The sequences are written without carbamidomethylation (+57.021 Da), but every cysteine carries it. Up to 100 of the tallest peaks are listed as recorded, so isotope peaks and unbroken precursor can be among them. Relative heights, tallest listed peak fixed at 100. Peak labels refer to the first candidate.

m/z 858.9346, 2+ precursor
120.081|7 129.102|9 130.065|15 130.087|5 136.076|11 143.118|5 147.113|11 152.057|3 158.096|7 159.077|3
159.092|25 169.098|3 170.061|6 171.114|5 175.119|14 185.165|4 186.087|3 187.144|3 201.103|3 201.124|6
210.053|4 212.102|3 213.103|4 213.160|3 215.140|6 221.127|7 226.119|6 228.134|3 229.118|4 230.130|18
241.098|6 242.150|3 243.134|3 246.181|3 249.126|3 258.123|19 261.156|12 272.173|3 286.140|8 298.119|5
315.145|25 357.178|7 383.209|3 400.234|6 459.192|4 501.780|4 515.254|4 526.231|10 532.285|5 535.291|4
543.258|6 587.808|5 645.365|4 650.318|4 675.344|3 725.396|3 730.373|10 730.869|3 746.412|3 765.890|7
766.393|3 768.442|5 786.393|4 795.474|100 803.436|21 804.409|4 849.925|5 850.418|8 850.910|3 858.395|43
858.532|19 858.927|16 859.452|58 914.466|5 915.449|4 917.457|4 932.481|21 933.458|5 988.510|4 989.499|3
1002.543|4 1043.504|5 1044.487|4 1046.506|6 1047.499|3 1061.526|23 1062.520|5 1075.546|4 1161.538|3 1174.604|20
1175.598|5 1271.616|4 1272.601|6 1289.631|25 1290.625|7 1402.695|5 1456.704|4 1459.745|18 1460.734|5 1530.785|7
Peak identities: 147.113 (y1+ +K) | 261.156 (y2+ +N) | 532.285 (y4+ +RD) | 645.365 (y5+ +I) | 746.412 (y6+ +T) | 803.436 (y7+ +G) | 932.481 (y8+ +E) | 1061.526 (y9+ +E) | 1174.604 (y10+ +L) | 587.808 (y10++) | 1289.631 (y11+ +D) | 1459.745 (y13+ +GL) | 730.373 (y13++) | 1530.785 (y14+ +A) | 765.890 (y14++) | 258.123 (b2+ +WA) | 315.145 (b3+ +G) | 543.258 (b5+ +LD) | 1456.704 (b13+) | 129.102 (y1-H2O+) | 130.087 (y1-NH3+) | 515.254 (y4-NH3+) | 914.466 (y8-H2O+) | 915.449 (y8-NH3+) | 1043.504 (y9-H2O+) | 1044.487 (y9-NH3+) | 1271.616 (y11-H2O+) | 1272.601 (y11-NH3+) | 230.130 (a2+) | 849.925 (parent-H2O++) | 850.418 (parent-NH3++) | 858.927 (parent++) | 143.118 (int GL-CO) | 159.077 (int GT) | 171.114 (int GL) | 187.144 (int TI-CO) | 201.124 (int LD-CO) | 215.140 (int TI) | 229.118 (int LD) | 242.150 (int AGL) | 243.134 (int LE) | 286.140 (int GLD) | 357.178 (int AGLD) | 159.092 (immonium W) | 730.869 (y13++ M+1) | 766.393 (y14++ M+1) | 1062.520 (y9+ M+1) | 1175.598 (y10+ M+1) | 1290.625 (y11+ M+1)
Candidate: WAGLDLEEGTIRDNK
Match probability: 99%
Competing matches: none
Error: +3.9 ppm; From protein: T-complex protein 1 subunit alpha (cct-1, P41988); Protein positions: 488-502; Precursor neutral mass: 1715.855 Da

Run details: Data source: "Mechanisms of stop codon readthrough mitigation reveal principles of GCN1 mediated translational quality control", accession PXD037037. Species in the dataset: Caenorhabditis elegans and Homo sapiens. Proteolysis was carried out with trypsin. MS/MS on Q Exactive HF, fragmentation by HCD.